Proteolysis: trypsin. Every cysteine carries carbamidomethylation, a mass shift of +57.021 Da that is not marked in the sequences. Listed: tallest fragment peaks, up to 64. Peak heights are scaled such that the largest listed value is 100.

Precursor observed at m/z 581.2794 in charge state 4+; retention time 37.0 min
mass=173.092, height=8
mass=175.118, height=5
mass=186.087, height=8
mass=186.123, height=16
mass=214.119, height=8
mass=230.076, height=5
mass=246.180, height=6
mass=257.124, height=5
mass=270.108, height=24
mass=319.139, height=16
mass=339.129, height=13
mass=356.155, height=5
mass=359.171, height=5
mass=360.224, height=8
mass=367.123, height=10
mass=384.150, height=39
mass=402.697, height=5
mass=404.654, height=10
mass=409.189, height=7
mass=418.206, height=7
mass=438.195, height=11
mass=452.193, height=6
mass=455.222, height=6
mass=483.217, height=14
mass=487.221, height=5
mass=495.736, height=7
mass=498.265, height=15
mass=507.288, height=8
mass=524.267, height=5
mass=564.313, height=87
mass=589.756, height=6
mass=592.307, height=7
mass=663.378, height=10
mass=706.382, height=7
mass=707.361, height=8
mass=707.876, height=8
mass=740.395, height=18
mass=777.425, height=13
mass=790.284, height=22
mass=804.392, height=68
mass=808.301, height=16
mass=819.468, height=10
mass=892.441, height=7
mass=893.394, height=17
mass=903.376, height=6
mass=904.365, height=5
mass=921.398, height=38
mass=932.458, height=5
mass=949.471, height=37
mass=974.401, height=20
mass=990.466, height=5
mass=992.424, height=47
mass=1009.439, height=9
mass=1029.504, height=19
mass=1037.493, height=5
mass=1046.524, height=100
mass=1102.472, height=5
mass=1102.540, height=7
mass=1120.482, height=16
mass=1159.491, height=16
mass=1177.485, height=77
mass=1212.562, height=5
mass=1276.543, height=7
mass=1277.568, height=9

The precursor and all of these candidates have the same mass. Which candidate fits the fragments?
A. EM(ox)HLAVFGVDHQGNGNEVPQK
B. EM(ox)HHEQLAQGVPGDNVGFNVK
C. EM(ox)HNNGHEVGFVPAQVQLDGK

Option: B; peptide: EM(ox)HHEQLAQGVPGDNVGFNVK. Tally of matched b and y ions: 0 for A, 16 for B and 0 for C.

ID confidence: high
Peak identities: int QG = 186.087, int NV-CO = 186.123, int NV = 214.119, int DN = 230.076, y(2) = 246.180, int AQG = 257.124, b(6)³⁺ = 270.108, int GFN = 319.139, y(3) = 360.224, int PGDN = 384.150, b(6)²⁺ = 404.654, int NVGF = 418.206, b(7)-H2O²⁺ = 452.193, int PGDNV = 483.217, y(4) = 507.288, y(5) = 564.313, y(6) = 663.378, y(7) = 777.425, b(6)-H2O = 790.284, b(6) = 808.301, y(8) = 892.441, a(7) = 893.394, b(7)-H2O = 903.376, b(7)-NH3 = 904.365, b(7) = 921.398, y(9)-NH3 = 932.458, y(9) = 949.471, b(8)-H2O = 974.401, b(8) = 992.424, y(10)-NH3 = 1029.504, y(10) = 1046.524, b(9)-H2O = 1102.472, b(9) = 1120.482, b(10)-H2O = 1159.491, b(10) = 1177.485